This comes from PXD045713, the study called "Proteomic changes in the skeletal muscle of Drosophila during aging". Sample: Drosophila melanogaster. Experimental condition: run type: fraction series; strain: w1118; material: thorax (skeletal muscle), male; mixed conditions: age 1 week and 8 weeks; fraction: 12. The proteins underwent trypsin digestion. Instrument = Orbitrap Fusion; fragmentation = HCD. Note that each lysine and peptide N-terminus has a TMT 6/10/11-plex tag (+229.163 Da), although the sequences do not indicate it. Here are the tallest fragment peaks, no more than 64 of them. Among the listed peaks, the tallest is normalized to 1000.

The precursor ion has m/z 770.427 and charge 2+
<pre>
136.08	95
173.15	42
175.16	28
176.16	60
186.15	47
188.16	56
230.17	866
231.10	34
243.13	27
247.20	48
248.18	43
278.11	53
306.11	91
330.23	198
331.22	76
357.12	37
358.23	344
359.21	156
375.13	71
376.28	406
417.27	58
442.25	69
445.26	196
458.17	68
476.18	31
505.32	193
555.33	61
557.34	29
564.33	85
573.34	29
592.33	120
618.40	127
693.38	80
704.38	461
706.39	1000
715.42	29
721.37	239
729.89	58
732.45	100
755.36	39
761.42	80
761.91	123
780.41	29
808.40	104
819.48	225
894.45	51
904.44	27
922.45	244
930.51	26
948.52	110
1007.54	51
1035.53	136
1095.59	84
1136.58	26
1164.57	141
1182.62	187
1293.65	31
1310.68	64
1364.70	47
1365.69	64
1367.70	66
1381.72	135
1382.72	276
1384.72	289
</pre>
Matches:
- QSFESNLEK - near certain
Chemical formula: C62[13C]8H112N14[15N]2O22
Calculated monoisotopic mass: 1538.8346 Da
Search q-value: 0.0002
Taxon: Drosophila melanogaster
Measured neutral mass: 1538.839 Da
Ions assigned:
<pre>
136.08	95 <?>
173.15	42 <?>
175.16	28 <?>
176.16	60 <?>
186.15	47 <?>
188.16	56 <?>
230.17	866 <whole tag>
231.10	34 <?>
243.13	27 <LE internal>
247.20	48 <?>
248.18	43 <?>
278.11	53 <?>
306.11	91 <?>
330.23	198 <a(1)+>
331.22	76 <?>
357.12	37 <?>
358.23	344 <b(1)+>
359.21	156 <?>
375.13	71 <?>
376.28	406 <y(1)+>
417.27	58 <a(2)+>
442.25	69 <?>
445.26	196 <b(2)+>
458.17	68 <?>
476.18	31 <?>
505.32	193 <y(2)+>
555.33	61 <?>
557.34	29 <?>
564.33	85 <a(3)+>
573.34	29 <?>
592.33	120 <b(3)+>
618.40	127 <y(3)+>
693.38	80 <a(4)+>
704.38	461 <?>
706.39	1000 <?>
715.42	29 <y(4)-NH3+>
721.37	239 <b(4)+>
729.89	58 <?>
732.45	100 <y(4)+>
755.36	39 <?>
761.42	80 <prec-H2O++>
761.91	123 <prec-NH3++>
780.41	29 <a(5)+>
808.40	104 <b(5)+>
819.48	225 <y(5)+>
894.45	51 <a(6)+>
904.44	27 <b(6)-H2O+>
922.45	244 <b(6)+>
930.51	26 <y(6)-H2O+>
948.52	110 <y(6)+>
1007.54	51 <a(7)+>
1035.53	136 <b(7)+>
1095.59	84 <y(7)+>
1136.58	26 <a(8)+>
1164.57	141 <b(8)+>
1182.62	187 <y(8)+>
1293.65	31 <?>
1310.68	64 <?>
1364.70	47 <?>
1365.69	64 <?>
1367.70	66 <?>
1381.72	135 <?>
1382.72	276 <?>
1384.72	289 <?>
</pre>